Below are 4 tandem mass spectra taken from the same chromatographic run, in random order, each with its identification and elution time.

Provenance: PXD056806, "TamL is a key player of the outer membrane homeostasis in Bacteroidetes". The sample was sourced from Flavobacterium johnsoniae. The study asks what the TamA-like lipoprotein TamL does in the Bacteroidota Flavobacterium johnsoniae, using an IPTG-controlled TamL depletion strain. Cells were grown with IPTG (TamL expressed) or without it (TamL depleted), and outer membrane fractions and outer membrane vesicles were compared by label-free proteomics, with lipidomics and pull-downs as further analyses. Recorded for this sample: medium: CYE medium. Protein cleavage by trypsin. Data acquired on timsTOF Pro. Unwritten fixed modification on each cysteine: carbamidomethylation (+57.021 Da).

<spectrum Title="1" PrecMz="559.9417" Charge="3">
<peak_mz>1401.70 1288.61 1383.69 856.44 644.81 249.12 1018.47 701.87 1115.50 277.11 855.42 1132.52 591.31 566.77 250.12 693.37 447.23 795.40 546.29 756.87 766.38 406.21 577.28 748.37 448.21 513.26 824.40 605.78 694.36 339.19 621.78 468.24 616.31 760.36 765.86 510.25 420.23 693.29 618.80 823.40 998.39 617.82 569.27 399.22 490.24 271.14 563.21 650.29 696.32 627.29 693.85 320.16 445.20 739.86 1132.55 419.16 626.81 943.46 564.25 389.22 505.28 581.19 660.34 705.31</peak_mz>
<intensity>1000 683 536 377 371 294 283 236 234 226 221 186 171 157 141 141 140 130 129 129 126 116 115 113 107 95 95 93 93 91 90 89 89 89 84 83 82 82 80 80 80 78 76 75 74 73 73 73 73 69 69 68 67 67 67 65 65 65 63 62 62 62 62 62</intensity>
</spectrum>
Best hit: FELGVNYYTSNDKK
ID confidence: 99%
Matched peaks: 249.12 [a2+], 277.11 [b2+], 399.22 [internal ELGV], 447.23 [b4+], 546.29 [b5+], 566.77 [y9++], 591.31 [y5+], 616.31 [y10++], 644.81 [y11++], 660.34 [b6+], 756.87 [y13-H2O++], 765.86 [y13++], 795.40 [a7+], 823.40 [b7+], 855.42 [y7+], 1018.47 [y8+], 1115.50 [y9-NH3+], 1132.52 [y9+], 1288.61 [y11+], 1383.69 [y12-H2O+], 1401.70 [y12+]
RT: 62.1 min

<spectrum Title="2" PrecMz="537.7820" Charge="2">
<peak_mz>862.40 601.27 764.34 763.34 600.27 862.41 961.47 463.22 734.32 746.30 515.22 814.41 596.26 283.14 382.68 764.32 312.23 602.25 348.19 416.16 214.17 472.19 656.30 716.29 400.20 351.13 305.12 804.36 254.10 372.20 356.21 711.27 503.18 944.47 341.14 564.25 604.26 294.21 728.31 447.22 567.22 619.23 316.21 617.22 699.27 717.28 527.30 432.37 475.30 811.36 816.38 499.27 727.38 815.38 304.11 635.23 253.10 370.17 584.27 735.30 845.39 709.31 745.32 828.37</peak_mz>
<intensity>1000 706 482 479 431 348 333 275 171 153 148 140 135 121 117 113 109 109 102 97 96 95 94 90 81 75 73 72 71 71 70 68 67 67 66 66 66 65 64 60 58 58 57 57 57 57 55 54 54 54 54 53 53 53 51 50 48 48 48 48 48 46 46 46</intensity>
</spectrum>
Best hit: LVVYHDSNK
ID confidence: 99%
Matched peaks: 294.21 [b3-H2O+], 312.23 [b3+], 348.19 [y3+], 400.20 [internal VYH], 416.16 [internal YHD], 463.22 [y4+], 475.30 [b4+], 499.27 [internal VVYH], 600.27 [y5+], 727.38 [b6+], 745.32 [y6-H2O+], 746.30 [y6-NH3+], 763.34 [y6+], 814.41 [b7+], 862.41 [y7+], 961.47 [y8+]
RT: 11.8 min

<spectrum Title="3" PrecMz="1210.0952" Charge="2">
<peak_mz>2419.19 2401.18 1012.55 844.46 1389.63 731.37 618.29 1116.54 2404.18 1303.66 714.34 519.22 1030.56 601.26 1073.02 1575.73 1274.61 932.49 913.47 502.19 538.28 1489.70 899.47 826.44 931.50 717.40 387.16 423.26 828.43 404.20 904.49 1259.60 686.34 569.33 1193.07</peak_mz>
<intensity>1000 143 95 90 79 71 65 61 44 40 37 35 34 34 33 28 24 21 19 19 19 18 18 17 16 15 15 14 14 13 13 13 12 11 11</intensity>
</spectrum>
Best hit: QFQDVLLSVN(+0.98)GTPGNFYDYLK
ID confidence: 99%
Matched peaks: 387.16 [b3-NH3+], 404.20 [b3+], 423.26 [y3+], 502.19 [b4-NH3+], 519.22 [b4+], 538.28 [y4+], 601.26 [b5-NH3+], 618.29 [b5+], 714.34 [b6-NH3+], 731.37 [b6+], 826.44 [b7-H2O+], 844.46 [b7+], 913.47 [b8-H2O+], 931.50 [b8+], 1012.55 [b9-H2O+], 1030.56 [b9+], 1116.54 [y9+], 1274.61 [y11+], 1303.66 [b12+], 1389.63 [y12+], 1575.73 [y14+], 2419.19 [precursor+]
RT: 79.6 min

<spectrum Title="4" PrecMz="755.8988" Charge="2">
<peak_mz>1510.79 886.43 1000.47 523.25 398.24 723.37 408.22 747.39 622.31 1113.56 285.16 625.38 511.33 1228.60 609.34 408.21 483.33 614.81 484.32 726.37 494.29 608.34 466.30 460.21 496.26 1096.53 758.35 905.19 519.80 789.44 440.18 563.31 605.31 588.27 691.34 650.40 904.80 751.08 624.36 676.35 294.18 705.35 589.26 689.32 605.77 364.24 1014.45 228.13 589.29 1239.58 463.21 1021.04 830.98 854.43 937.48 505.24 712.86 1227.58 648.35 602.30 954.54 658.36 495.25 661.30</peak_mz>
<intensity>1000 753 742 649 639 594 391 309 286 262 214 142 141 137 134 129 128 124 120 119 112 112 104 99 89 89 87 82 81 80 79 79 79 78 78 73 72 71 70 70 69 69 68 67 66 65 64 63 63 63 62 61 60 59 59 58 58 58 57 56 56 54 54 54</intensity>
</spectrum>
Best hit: LGINLNYTVN(+0.98)NFK
ID confidence: 95%
Also possible: LGINLNYTVNN(+0.98)FK (prob. 5%)
Matched peaks (best match): 285.16 [internal GIN], 294.18 [y2+], 398.24 [b4+], 408.22 [y3+], 483.33 [a5+], 494.29 [b5-NH3+], 505.24 [y4-H2O+], 511.33 [b5+], 523.25 [y4+], 608.34 [b6-NH3+], 622.31 [y5+], 625.38 [b6+], 705.35 [y6-H2O+], 723.37 [y6+], 747.39 [precursor-NH3++], 886.43 [y7+], 1000.47 [y8+], 1096.53 [y9-NH3+], 1113.56 [y9+], 1227.58 [y10+], 1510.79 [precursor+]
RT: 70.4 min